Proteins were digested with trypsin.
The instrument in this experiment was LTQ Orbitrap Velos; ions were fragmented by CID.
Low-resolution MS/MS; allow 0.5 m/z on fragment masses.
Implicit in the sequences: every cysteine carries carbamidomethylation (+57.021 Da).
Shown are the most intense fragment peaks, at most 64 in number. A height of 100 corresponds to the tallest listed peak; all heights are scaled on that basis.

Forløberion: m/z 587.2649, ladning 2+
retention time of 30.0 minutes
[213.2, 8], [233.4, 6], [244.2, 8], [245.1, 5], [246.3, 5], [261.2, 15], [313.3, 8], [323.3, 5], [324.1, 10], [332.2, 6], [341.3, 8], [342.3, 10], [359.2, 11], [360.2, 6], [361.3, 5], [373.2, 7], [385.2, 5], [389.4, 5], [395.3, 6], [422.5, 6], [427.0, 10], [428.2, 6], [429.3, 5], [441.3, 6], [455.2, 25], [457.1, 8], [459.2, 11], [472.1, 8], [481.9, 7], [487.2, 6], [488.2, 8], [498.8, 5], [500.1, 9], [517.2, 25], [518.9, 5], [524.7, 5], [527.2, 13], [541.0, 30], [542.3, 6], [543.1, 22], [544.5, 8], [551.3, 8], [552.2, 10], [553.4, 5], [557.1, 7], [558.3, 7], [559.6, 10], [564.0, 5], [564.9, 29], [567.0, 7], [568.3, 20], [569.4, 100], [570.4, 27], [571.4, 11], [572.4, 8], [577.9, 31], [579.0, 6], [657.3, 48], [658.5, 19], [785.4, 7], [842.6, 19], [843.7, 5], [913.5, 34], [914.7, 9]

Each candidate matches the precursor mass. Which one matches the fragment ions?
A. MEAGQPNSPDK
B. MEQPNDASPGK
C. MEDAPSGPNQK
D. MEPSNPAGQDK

Option: A; peptide: MEAGQPNSPDK. Per candidate, the matched b and y ions number 10 for A, 6 for B, 7 for C and 4 for D.

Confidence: very high, 99%
Fragment ions:
y3	359.2
y6	657.3
y7	785.4
y9	913.5
b2	261.2
b3	332.2
b5	517.2
b5-NH3	500.1
parent-H2O++	577.9
y6 iso1	658.5